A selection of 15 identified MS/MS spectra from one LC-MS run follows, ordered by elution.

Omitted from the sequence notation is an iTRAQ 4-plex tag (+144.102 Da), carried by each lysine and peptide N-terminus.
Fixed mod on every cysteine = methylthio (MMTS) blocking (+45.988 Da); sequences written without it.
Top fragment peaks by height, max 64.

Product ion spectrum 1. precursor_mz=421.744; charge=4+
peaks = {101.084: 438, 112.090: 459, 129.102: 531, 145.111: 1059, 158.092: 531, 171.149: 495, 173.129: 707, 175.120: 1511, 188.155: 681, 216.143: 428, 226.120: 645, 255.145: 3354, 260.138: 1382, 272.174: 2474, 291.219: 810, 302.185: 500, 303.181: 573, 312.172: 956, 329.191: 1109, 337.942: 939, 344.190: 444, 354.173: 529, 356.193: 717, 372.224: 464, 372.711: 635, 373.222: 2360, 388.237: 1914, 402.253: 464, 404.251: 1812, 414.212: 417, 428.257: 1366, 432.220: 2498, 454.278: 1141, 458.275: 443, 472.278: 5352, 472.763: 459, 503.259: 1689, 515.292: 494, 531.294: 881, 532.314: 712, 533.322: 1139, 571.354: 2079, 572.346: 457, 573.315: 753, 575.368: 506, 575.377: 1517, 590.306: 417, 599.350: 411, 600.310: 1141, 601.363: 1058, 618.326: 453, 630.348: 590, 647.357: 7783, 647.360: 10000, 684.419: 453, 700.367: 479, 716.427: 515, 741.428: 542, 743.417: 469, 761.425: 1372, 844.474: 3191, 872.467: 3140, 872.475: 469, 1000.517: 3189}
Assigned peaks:
145.111 → intact tag
158.092 → y(1)-NH3+
175.120 → y(1)+
226.120 → internal PQ
255.145 → y(2)-NH3+
260.138 → b(1)+
272.174 → y(2)+
356.193 → y(3)-NH3+
372.711 → b(4)++
373.222 → y(3)+
454.278 → y(4)-H2O+
472.278 → y(4)+
571.354 → y(5)+
647.360 → b(3)+
844.474 → a(5)+
872.475 → b(5)+
1000.517 → b(7)+
Peptide call: DKDPQAGLVVTPR 0.99
Modified residues: only the fixed ones | Backbone bonds with an ion: 10 of 12

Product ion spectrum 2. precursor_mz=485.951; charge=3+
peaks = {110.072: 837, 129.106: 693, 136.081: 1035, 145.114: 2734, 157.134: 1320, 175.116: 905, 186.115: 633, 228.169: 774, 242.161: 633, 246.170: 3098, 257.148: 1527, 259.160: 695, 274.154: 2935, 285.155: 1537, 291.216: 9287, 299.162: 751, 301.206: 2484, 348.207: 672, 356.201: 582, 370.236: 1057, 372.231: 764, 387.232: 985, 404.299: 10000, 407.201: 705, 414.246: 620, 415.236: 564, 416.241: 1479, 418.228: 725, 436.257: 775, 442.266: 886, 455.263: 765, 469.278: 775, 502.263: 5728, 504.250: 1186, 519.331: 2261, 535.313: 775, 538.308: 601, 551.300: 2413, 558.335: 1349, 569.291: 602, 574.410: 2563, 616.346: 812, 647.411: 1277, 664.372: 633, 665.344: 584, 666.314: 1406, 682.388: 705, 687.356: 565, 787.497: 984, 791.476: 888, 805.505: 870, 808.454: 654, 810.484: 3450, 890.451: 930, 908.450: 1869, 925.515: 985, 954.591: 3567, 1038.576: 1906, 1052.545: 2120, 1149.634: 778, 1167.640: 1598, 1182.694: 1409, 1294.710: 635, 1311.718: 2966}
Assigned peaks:
274.154 → b(1)+
291.216 → y(1)+
387.232 → b(2)+
404.299 → y(2)+
469.278 → y(5)-NH3++
502.263 → b(3)+
519.331 → y(3)+
535.313 → y(6)++
954.591 → y(5)+
1052.545 → b(6)+
1182.694 → y(7)+
Peptide call: EIDYKDLK 0.99
Modified residues: only the fixed ones | Backbone bonds with an ion: 6 of 7

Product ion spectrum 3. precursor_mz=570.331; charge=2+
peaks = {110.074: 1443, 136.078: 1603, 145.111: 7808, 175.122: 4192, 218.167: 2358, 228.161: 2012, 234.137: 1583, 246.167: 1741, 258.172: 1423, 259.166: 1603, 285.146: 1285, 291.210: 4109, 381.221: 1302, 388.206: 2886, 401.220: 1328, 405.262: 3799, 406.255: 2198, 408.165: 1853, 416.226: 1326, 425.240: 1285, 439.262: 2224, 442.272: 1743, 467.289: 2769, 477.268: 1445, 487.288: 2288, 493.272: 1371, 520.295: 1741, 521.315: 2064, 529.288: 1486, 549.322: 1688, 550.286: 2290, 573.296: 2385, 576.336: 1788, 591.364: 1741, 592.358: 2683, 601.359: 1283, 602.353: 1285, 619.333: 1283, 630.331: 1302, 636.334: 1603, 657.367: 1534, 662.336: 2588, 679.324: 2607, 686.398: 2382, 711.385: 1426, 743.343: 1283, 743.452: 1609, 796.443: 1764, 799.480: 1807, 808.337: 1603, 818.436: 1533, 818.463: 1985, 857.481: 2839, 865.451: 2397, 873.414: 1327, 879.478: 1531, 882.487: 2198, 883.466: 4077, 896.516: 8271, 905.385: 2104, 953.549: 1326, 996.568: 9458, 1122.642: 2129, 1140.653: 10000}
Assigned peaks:
145.111 → intact tag
405.262 → y(2)+
549.322 → b(4)+
591.364 → y(4)+
865.451 → y(7)-NH3+
882.487 → y(7)+
Peptide call: ISGFSVNK 0.90
Modified residues: only the fixed ones | Backbone bonds with an ion: 3 of 7

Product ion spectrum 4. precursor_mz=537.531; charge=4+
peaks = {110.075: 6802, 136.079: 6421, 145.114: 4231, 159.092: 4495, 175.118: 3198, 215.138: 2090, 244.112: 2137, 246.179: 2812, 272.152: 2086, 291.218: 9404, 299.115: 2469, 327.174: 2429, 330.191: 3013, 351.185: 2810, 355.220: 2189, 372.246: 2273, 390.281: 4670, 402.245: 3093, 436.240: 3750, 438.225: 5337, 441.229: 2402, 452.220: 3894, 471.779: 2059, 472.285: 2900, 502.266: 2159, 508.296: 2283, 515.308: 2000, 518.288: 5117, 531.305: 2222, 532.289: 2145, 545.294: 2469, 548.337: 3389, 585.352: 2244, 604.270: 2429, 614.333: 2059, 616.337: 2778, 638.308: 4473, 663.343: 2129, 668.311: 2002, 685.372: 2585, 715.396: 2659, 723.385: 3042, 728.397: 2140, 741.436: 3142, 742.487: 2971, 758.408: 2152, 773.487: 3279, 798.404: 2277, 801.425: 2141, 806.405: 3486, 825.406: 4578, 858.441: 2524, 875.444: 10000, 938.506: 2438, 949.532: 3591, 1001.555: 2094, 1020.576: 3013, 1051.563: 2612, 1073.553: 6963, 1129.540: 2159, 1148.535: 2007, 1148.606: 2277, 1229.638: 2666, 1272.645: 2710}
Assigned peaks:
159.092 → immonium W
175.118 → y(1)+
355.220 → b(2)-NH3+
372.246 → b(2)+
438.225 → b(7)++
452.220 → y(4)+
518.288 → b(3)-NH3+
614.333 → b(10)++
638.308 → y(5)+
685.372 → b(5)-H2O+
806.405 → y(7)+
875.444 → b(7)+
1272.645 → y(11)+
Peptide call: ARYPAGDVPRNPAWGGYR 0.90
Modified residues: only the fixed ones | Backbone bonds with an ion: 7 of 17

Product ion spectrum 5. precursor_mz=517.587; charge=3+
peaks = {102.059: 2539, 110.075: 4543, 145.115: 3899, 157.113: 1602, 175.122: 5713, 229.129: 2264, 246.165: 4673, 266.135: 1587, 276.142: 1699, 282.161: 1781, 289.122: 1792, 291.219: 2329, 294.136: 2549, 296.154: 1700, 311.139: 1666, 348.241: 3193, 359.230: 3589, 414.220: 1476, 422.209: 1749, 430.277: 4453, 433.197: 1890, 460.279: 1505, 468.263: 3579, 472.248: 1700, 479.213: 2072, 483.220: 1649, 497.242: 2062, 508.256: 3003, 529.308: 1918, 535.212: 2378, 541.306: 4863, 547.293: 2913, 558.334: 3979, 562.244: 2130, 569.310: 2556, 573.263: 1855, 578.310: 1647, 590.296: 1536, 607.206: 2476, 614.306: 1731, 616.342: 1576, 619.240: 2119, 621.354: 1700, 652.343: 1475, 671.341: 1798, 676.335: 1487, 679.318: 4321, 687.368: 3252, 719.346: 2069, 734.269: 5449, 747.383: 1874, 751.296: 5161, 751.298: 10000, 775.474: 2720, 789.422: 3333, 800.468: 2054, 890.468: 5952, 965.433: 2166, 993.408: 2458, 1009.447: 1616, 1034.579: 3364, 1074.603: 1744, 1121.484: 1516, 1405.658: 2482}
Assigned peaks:
175.122 → y(1)+
229.129 → y(2)-NH3+
422.209 → a(2)+
430.277 → y(4)+
541.306 → y(5)-NH3+
558.334 → y(5)+
619.240 → b(4)-NH3+
687.368 → y(6)+
734.269 → b(5)-NH3+
751.298 → b(5)+
800.468 → y(7)+
965.433 → a(7)+
993.408 → b(7)+
1121.484 → b(8)+
Peptide call: CREGDLEQAIAR 0.90
Modified residues: only the fixed ones | Backbone bonds with an ion: 5 of 11

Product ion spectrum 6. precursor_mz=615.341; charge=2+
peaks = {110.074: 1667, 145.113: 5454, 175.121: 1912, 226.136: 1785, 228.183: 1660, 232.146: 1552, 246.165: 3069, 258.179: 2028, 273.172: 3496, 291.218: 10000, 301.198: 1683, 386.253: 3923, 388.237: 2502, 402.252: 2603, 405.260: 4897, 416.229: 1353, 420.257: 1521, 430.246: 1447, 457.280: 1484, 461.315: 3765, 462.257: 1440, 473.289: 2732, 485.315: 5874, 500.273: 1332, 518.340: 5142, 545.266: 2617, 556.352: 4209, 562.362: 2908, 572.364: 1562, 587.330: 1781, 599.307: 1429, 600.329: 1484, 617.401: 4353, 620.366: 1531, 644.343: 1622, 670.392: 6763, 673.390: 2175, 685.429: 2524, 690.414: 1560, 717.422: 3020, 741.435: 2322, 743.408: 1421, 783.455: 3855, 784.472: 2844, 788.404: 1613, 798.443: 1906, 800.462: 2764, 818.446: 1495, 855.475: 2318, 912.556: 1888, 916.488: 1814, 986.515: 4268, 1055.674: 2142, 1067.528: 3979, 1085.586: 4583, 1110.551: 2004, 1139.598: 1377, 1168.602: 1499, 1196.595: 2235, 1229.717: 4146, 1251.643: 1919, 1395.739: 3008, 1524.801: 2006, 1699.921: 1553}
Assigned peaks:
175.121 → y(1)+
402.252 → a(3)+
430.246 → b(3)+
545.266 → b(4)+
644.343 → b(5)+
685.429 → y(6)+
743.408 → b(6)+
800.462 → y(7)+
986.515 → y(9)+
Peptide call: VADDVVAQLR 0.90
Modified residues: only the fixed ones | Backbone bonds with an ion: 6 of 9

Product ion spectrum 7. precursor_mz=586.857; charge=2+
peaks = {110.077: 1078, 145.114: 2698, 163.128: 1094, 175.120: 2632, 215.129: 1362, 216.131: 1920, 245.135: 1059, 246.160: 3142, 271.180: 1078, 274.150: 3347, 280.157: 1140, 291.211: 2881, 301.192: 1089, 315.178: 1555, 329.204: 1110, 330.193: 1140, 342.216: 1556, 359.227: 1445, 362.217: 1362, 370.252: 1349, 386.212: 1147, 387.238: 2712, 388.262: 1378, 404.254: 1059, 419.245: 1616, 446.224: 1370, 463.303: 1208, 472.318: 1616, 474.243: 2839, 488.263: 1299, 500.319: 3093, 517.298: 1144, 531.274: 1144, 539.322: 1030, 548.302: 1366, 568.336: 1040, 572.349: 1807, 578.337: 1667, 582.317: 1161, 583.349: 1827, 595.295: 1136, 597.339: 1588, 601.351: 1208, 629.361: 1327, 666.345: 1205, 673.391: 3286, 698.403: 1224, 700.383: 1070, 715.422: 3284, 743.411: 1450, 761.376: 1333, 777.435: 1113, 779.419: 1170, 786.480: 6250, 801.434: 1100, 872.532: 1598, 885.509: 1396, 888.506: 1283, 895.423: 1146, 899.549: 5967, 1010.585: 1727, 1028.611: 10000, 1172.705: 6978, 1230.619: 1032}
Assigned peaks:
175.120 → y(1)+
246.160 → a(1)+
271.180 → y(2)-NH3+
274.150 → b(1)+
342.216 → y(3)-NH3+
387.238 → b(2)+
472.318 → a(3)+
500.319 → b(3)+
572.349 → y(5)+
578.337 → precursor-NH3++
583.349 → b(4)-H2O+
673.391 → y(6)+
715.422 → b(5)+
786.480 → y(7)+
885.509 → b(7)+
899.549 → y(8)+
1172.705 → precursor+
Peptide call: ELLTNVALR 0.99
Modified residues: only the fixed ones | Backbone bonds with an ion: 7 of 8

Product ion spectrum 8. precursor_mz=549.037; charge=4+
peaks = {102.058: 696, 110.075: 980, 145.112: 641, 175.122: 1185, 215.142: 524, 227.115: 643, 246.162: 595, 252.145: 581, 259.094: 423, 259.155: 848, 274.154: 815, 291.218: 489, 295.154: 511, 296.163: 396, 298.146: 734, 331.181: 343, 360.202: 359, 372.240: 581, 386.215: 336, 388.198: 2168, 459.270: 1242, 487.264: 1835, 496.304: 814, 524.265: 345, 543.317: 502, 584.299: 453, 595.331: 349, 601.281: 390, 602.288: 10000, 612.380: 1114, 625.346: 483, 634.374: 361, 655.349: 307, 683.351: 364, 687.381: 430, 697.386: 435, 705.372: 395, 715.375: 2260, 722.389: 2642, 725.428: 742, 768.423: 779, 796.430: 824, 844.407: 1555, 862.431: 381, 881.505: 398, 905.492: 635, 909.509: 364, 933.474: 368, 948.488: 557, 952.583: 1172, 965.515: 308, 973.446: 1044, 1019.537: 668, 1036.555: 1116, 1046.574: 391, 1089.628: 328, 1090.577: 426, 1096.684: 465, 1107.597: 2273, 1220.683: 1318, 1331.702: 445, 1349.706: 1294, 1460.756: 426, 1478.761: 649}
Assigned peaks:
274.154 → b(1)+
295.154 → y(2)-NH3+
360.202 → a(3)+
386.215 → internal AASR
388.198 → b(3)+
459.270 → a(4)+
487.264 → b(4)+
496.304 → y(4)+
602.288 → b(5)+
625.346 → y(5)+
687.381 → a(6)+
705.372 → y(6)-NH3+
715.375 → b(6)+
722.389 → y(6)+
796.430 → y(14)++
844.407 → b(7)+
948.488 → y(8)-NH3+
965.515 → y(8)+
973.446 → b(8)+
1019.537 → y(9)-NH3+
1036.555 → y(9)+
1090.577 → y(10)-NH3+
1107.597 → y(10)+
1220.683 → y(11)+
1331.702 → y(12)-H2O+
1349.706 → y(12)+
1460.756 → y(13)-H2O+
1478.761 → y(13)+
Peptide call: EGGVDIEELAASRPEALHR 0.99
Modified residues: only the fixed ones | Backbone bonds with an ion: 13 of 18

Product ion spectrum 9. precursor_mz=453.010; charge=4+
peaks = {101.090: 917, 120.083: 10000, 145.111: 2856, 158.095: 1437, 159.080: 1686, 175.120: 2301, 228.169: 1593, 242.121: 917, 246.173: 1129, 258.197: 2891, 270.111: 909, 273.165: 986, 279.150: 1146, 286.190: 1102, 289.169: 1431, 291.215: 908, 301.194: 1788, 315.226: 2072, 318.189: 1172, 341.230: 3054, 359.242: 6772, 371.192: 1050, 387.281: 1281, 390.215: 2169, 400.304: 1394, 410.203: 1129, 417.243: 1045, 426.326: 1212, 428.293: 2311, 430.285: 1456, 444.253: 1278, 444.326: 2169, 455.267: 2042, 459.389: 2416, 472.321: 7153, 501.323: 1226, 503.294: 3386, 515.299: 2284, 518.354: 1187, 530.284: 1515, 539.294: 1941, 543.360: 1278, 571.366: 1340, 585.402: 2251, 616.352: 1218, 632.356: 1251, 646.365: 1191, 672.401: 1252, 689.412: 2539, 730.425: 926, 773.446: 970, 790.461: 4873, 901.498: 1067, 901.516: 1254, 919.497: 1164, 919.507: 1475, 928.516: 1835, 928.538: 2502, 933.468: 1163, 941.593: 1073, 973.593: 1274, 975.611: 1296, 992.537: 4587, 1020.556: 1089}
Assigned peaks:
120.083 → immonium F
145.111 → intact tag
158.095 → y(1)-NH3+
175.120 → y(1)+
258.197 → b(1)+
341.230 → b(2)-H2O+
359.242 → b(2)+
430.285 → y(2)-NH3+
444.326 → a(3)+
472.321 → b(3)+
501.323 → y(3)-NH3+
518.354 → y(3)+
530.284 → y(9)-H2O++
539.294 → y(9)++
585.402 → b(4)+
672.401 → y(5)-NH3+
689.412 → y(5)+
773.446 → y(6)-NH3+
790.461 → y(6)+
901.498 → y(7)-H2O+
919.507 → y(7)+
1020.556 → y(8)+
Peptide call: ITILFGTETGNAKR 0.99
Modified residues: only the fixed ones | Backbone bonds with an ion: 11 of 13

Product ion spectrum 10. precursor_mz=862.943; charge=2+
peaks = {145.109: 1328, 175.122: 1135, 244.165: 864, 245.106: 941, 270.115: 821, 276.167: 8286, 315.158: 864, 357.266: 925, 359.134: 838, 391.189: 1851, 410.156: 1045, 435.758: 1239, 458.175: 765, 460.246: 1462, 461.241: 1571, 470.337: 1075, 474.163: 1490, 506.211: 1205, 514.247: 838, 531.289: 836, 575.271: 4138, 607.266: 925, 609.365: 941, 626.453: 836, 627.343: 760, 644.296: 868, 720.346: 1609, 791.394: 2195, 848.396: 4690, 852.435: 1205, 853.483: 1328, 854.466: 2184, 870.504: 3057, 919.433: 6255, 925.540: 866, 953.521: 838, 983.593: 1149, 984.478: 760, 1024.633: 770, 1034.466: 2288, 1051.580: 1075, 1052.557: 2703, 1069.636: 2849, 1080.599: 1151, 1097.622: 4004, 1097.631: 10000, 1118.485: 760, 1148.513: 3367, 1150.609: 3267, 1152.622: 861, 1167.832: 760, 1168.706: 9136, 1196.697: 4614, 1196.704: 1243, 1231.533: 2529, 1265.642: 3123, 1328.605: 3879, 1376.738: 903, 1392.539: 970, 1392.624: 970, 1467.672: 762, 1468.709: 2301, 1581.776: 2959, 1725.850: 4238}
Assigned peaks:
145.109 → intact tag
460.246 → b(3)+
461.241 → y(4)+
575.271 → b(4)+
720.346 → y(6)-NH3+
1150.609 → y(10)+
1265.642 → y(11)+
1467.672 → y(13)+
Peptide call: LSDDVSINYLSQAR 0.90
Modified residues: only the fixed ones | Backbone bonds with an ion: 4 of 13

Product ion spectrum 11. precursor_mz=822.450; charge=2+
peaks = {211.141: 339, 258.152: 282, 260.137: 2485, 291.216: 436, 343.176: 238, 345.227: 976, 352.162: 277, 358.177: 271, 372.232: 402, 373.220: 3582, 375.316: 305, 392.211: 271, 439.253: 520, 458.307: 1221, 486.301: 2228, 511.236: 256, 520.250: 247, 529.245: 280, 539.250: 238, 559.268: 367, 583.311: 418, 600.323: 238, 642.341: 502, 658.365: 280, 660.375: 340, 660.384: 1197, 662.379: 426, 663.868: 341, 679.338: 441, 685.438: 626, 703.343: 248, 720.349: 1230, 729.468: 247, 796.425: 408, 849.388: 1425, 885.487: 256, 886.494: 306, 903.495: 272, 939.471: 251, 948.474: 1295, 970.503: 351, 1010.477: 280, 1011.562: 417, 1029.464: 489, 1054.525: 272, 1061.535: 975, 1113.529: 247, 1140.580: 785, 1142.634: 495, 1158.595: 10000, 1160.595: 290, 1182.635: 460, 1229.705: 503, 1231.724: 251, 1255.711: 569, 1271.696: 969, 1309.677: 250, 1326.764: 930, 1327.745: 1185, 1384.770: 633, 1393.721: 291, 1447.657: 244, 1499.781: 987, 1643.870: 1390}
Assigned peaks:
211.141 → internal LP
258.152 → y(2)-H2O+
260.137 → b(1)+
345.227 → a(2)+
373.220 → b(2)+
439.253 → internal PLVE
458.307 → a(3)+
486.301 → b(3)+
703.343 → y(7)-NH3+
948.474 → y(9)+
1140.580 → y(11)-H2O+
1158.595 → y(11)+
1182.635 → b(10)+
1271.696 → y(12)+
1384.770 → y(13)+
Peptide call: DLLPLVEGSNVSTR 0.90
Modified residues: only the fixed ones | Backbone bonds with an ion: 5 of 13

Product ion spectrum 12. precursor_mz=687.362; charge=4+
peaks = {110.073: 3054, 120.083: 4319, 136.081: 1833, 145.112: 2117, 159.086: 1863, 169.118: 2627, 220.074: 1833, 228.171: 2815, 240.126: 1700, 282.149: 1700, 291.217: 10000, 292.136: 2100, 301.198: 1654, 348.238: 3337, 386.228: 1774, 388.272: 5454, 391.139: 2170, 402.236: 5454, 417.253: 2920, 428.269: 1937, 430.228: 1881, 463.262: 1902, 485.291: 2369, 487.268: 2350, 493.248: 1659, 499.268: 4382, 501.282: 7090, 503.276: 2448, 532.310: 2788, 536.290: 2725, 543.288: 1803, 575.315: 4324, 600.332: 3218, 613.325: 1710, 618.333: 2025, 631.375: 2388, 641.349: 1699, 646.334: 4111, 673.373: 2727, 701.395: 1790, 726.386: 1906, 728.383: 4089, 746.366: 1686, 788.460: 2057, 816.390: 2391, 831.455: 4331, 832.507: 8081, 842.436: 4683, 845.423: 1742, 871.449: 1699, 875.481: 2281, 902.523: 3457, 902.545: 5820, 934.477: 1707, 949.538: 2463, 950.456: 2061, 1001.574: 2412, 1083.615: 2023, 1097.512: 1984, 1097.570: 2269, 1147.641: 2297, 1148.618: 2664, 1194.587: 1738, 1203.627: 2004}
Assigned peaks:
110.073 → immonium H
291.217 → y(1)+
428.269 → y(2)+
501.282 → b(3)+
842.436 → b(6)+
875.481 → y(6)+
Peptide call: EQVVQNLVNM[Oxidation]EVLSQYAVNHK 0.90
Modified residues: oxidation on M10 | Backbone bonds with an ion: 5 of 20

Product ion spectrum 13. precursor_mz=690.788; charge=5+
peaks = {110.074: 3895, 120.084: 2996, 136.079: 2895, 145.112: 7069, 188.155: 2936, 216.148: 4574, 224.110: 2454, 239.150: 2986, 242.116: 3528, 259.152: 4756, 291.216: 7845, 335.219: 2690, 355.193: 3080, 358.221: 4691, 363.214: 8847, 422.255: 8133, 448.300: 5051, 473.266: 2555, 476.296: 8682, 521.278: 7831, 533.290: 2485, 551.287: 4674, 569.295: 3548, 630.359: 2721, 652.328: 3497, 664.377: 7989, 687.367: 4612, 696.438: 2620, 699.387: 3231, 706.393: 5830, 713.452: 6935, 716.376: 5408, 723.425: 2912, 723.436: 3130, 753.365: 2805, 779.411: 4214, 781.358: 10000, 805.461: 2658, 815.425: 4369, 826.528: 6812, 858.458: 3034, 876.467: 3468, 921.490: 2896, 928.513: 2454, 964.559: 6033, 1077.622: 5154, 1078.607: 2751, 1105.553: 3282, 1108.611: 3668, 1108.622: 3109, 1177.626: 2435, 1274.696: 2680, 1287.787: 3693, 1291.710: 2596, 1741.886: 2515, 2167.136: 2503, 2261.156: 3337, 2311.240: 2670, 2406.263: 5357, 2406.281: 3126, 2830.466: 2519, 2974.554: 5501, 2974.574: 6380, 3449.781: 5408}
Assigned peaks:
188.155 → a(1)+
216.148 → b(1)+
291.216 → y(1)+
335.219 → a(2)+
363.214 → b(2)+
422.255 → y(2)+
448.300 → a(3)+
476.296 → b(3)+
533.290 → y(3)-H2O+
569.295 → internal PGSLVD
630.359 → internal KDLE
664.377 → y(4)+
699.387 → b(6)-H2O+
779.411 → y(5)+
1108.622 → y(7)+
2974.574 → y(24)+
Peptide call: AFLPGSLVDVRPVRDVAYLEGKDLEMK 0.90
Modified residues: only the fixed ones | Backbone bonds with an ion: 8 of 26

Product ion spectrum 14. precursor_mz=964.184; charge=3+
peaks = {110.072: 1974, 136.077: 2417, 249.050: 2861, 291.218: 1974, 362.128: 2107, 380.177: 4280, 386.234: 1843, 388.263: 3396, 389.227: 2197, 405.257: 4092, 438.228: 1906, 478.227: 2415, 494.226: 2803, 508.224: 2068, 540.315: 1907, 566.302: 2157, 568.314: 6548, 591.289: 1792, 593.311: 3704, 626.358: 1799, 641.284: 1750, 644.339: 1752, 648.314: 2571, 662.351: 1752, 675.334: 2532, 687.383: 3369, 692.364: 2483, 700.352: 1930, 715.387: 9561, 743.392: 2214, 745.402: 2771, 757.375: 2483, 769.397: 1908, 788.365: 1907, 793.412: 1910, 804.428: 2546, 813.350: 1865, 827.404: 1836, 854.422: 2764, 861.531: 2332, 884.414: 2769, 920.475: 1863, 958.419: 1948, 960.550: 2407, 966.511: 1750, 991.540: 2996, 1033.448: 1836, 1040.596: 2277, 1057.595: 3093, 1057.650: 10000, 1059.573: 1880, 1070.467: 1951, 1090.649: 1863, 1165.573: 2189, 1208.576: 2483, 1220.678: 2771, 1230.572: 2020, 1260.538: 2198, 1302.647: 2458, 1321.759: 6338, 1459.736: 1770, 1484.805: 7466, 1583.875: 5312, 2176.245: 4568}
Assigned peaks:
136.077 → immonium Y
388.263 → y(2)+
405.257 → b(2)+
568.314 → b(3)+
715.387 → b(4)+
861.531 → y(6)+
966.511 → b(7)+
991.540 → y(16)++
1057.650 → y(8)+
1321.759 → y(10)+
1484.805 → y(11)+
1583.875 → y(12)+
Peptide call: LFYFPPGQNVVYTYPVGIFRPK 0.90
Modified residues: only the fixed ones | Backbone bonds with an ion: 11 of 21

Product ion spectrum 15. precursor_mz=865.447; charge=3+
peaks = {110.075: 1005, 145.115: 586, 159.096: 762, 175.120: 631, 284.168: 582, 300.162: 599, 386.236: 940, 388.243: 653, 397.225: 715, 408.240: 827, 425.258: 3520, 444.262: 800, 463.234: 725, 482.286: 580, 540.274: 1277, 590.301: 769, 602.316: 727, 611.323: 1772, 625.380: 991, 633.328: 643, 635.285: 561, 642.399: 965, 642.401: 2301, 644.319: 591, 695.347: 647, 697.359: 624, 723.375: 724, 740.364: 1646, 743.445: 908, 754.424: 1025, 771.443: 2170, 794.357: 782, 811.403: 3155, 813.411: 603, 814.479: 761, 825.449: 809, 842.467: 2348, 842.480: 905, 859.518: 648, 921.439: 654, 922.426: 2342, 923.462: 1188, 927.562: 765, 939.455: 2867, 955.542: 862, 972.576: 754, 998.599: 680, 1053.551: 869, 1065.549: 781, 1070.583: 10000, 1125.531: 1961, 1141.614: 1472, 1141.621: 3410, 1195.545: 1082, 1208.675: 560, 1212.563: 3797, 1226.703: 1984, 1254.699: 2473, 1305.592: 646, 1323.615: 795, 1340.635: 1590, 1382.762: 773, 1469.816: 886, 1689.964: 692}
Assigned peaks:
175.120 → y(1)+
408.240 → y(3)-NH3+
425.258 → y(3)+
611.323 → y(5)+
625.380 → b(4)-NH3+
642.401 → b(4)+
740.364 → y(6)+
743.445 → a(5)+
754.424 → b(5)-NH3+
771.443 → b(5)+
811.403 → y(7)+
825.449 → b(6)-NH3+
842.480 → b(6)+
921.439 → y(8)-H2O+
922.426 → y(8)-NH3+
939.455 → y(8)+
1053.551 → b(8)-NH3+
1070.583 → b(8)+
1125.531 → y(9)+
1141.621 → b(9)+
1195.545 → y(10)-NH3+
1212.563 → y(10)+
1254.699 → b(10)+
1323.615 → y(11)-NH3+
1340.635 → y(11)+
1382.762 → b(11)+
1469.816 → b(12)+
Peptide call: RLLDEALDALQSWQAEADHLR 0.99
Modified residues: only the fixed ones | Backbone bonds with an ion: 14 of 20

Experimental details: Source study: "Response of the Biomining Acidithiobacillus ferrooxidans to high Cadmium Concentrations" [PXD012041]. The specimen is from Acidithiobacillus ferrooxidans ATCC 53993. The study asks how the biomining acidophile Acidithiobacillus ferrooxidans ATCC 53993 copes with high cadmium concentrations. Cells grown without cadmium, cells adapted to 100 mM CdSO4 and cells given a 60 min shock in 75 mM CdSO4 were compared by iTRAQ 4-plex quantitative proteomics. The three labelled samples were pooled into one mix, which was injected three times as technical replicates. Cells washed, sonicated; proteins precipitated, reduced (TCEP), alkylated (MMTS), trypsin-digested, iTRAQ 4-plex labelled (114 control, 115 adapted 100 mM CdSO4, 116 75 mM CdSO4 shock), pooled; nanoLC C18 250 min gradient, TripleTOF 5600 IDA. Conditions of this sample: strain: ATCC 53993; material: cells; itraq mix: control (114), adapted to 100 mM CdSO4 (115), 60 min shock in 75 mM CdSO4 (116). Enzymatic digestion was performed using trypsin. Acquisition was done on TripleTOF 5600.